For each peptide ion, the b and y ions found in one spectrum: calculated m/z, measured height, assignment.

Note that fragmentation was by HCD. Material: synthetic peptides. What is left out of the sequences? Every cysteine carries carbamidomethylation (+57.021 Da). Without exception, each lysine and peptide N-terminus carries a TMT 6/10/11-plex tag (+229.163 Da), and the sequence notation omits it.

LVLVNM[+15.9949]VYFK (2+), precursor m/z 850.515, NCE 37
- 343.254 (8901) (b1)
- 376.276 (4399) (y1)
- 442.323 (10000) (b2)
- 523.344 (4299) (y2)
- 555.407 (8999) (b3)
- 654.475 (5000) (b4)
- 686.407 (5000) (y3)
- 768.518 (3101) (b5)
- 785.476 (1899) (y4)
- 915.553 (700) (b6)
- 932.511 (100) (y5)
- 1014.622 (400) (b7)
- 1046.554 (500) (y6)
- 1145.623 (300) (y7)
- 1177.685 (300) (b8)
- 1258.707 (300) (y8)

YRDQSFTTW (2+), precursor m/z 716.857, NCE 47
- 205.097 (6938) (y1)
- 306.145 (2245) (y2)
- 393.234 (4897) (b1)
- 396.714 (1224) (b4++)
- 440.230 (1837) (b5++)
- 513.764 (408) (b6++)
- 549.335 (2449) (b2)
- 664.362 (10000) (b3)
- 792.420 (1428) (b4)
- 879.452 (1021) (b5)
- 1026.521 (612) (b6)

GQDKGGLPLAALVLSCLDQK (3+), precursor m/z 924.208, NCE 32
- 376.276 (1200) (y1)
- 444.271 (200) (b4++)
- 446.742 (200) (y5++)
- 490.258 (100) (y6++)
- 501.293 (500) (b6++)
- 504.334 (3000) (y2)
- 530.277 (1000) (b3)
- 546.800 (200) (y7++)
- 557.835 (3301) (b7++)
- 606.361 (700) (b8++)
- 619.361 (2000) (y3)
- 662.903 (2800) (b9++)
- 698.422 (4800) (b10++)
- 732.445 (1400) (y4)
- 733.940 (9600) (b11++)
- 790.482 (10000) (b12++)
- 840.016 (7300) (b13++)
- 892.476 (1899) (y5)
- 896.558 (2400) (b14++)
- 940.074 (800) (b15++)
- 979.508 (3701) (y6)
- 1001.578 (200) (b6)
- 1020.090 (100) (b16++)
- 1076.632 (200) (b17++)
- 1092.592 (2800) (y7)
- 1114.662 (800) (b7)
- 1121.174 (200) (y17++)
- 1134.145 (400) (b18++)
- 1191.661 (1200) (y8)
- 1198.175 (100) (b19++)
- 1304.745 (500) (y9)
- 1375.782 (300) (y10)
- 1395.836 (100) (b10)
- 1446.819 (200) (y11)
- 1466.873 (100) (b11)
- 1579.957 (100) (b12)
- 1656.956 (100) (y13)

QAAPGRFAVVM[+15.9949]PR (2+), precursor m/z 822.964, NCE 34
- 175.119 (3601) (y1)
- 272.172 (6299) (y2)
- 358.229 (6001) (b1)
- 405.743 (600) (b6++)
- 429.266 (6802) (b2)
- 500.303 (10000) (b3)
- 514.796 (600) (b8++)
- 564.330 (2400) (b9++)
- 573.316 (1200) (y10++)
- 608.835 (1000) (y11++)
- 613.864 (3899) (b10++)
- 644.353 (2300) (y12++)
- 654.377 (800) (b5)
- 687.382 (2100) (b11++)
- 735.908 (600) (b12++)
- 810.478 (1100) (b6)
- 1127.652 (800) (b9)
- 1226.721 (1400) (b10)
- 1373.756 (600) (b11)

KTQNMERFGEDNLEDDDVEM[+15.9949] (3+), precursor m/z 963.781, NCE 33
- 166.053 (6027) (y1)
- 294.218 (128) (b1++)
- 295.096 (2821) (y2)
- 344.742 (257) (b2++)
- 394.164 (513) (y3)
- 408.771 (257) (b3++)
- 465.792 (513) (b4++)
- 531.312 (257) (b5++)
- 587.428 (769) (b1)
- 595.834 (385) (b6++)
- 673.884 (769) (b7++)
- 747.419 (257) (b8++)
- 775.929 (385) (b9++)
- 840.451 (1155) (b10++)
- 897.964 (5128) (b11++)
- 930.577 (257) (b4)
- 954.986 (2309) (b12++)
- 1011.528 (1026) (b13++)
- 1076.049 (1796) (b14++)
- 1133.562 (2052) (b15++)
- 1190.660 (385) (b6)
- 1191.076 (1539) (b16++)
- 1248.589 (10000) (b17++)
- 1298.124 (1410) (b18++)
- 1362.645 (1282) (b19++)

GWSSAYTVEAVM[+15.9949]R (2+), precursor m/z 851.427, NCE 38
- 175.119 (10000) (y1)
- 287.192 (7500) (b1)
- 473.271 (6201) (b2)
- 492.260 (1600) (y4)
- 560.303 (3401) (b3)
- 647.335 (3201) (b4)
- 718.372 (7402) (b5)
- 881.435 (6001) (b6)
- 982.483 (8101) (b7)
- 1081.552 (3101) (b8)
- 1210.594 (4099) (b9)
- 1281.631 (3201) (b10)
- 1380.700 (1400) (b11)

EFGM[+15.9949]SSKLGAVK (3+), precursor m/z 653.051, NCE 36
- 359.213 (7998) (b1)
- 376.276 (10000) (y1)
- 475.344 (3000) (y2)
- 506.281 (2000) (b2)
- 537.376 (2000) (y6++)
- 546.381 (2000) (y3)
- 563.303 (1000) (b3)
- 580.892 (7002) (y7++)
- 603.403 (7998) (y4)
- 621.334 (2000) (b7++)
- 624.408 (5000) (y8++)
- 677.876 (1000) (b8++)
- 716.487 (3000) (y5)
- 726.436 (1000) (y10++)
- 799.971 (1000) (y11++)

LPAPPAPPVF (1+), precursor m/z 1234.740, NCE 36
- 265.155 (200) (y2)
- 343.254 (5801) (b1)
- 362.207 (1500) (y3)
- 440.307 (1899) (b2)
- 459.260 (10000) (y4)
- 511.344 (5200) (b3)
- 530.297 (100) (y5)
- 608.397 (800) (b4)
- 627.350 (300) (y6)
- 724.403 (5698) (y7)
- 776.487 (1400) (b6)

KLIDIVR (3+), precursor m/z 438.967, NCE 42
- 175.119 (6099) (y1)
- 274.187 (500) (y2)
- 294.218 (1400) (b1++)
- 350.760 (1600) (b2++)
- 387.271 (3999) (y3)
- 407.302 (1000) (b3++)
- 464.815 (10000) (b4++)
- 502.298 (600) (y4)
- 521.357 (300) (b5++)
- 587.428 (100) (b1)
- 615.382 (300) (y5)
- 728.466 (400) (y6)
- 928.623 (200) (b4)